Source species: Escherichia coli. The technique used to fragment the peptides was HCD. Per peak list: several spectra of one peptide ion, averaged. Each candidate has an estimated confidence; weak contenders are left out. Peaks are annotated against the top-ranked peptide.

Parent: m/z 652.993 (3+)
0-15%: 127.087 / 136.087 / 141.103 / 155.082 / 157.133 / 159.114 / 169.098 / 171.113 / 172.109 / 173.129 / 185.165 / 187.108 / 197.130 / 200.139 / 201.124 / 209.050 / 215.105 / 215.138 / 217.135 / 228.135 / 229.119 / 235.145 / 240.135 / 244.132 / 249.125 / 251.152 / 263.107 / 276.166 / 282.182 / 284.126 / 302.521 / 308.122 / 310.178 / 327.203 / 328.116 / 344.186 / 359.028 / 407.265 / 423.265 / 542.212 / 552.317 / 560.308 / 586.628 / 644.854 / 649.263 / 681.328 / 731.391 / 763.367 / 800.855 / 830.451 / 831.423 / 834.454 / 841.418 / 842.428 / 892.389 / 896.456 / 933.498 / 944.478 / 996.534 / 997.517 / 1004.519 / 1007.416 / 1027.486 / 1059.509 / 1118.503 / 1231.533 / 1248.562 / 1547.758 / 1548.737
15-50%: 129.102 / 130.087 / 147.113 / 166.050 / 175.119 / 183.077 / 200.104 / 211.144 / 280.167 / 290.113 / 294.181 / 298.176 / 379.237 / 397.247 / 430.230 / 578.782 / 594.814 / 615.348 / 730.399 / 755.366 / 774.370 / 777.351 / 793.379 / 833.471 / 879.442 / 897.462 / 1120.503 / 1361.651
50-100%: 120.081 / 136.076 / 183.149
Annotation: 147.11 [y1 +K], 276.17 [y2 +E], 430.23 [y4 +PG], 755.37 [y7 +PNN], 892.39 [y8 +D(na)], 1007.42 [y9 +D], 1120.50 [y10 +I], 1248.56 [y11 +Q], 1361.65 [y12 +I], 681.33 [y12 2+], 1547.76 [y14 +SV], 774.37 [y14 2+], 879.44 [y16 2+ +PI], 586.63 [y16 3+], 200.10 [b2 +AQ], 129.10 [y1-H2O], 130.09 [y1-NH3], 1231.53 [y11-NH3], 183.08 [b2-NH3], 172.11 [a2], 280.17 [internal-PIS-H2O], 284.13 [internal-PGE], 298.18 [internal-PIS], 397.25 [internal-PISV], 1548.74 [y14 13C]
Peptide call: AQPISVIQIDDPNNPGEK with a sodium ion in place of a proton (+21.982 Da); the site is not settled
Reliability: 0.99
Other candidates: n/a
Source protein: Uncharacterized protein YebY (yebY, P64506) | Protein positions: 82-99 | Taxon: Escherichia coli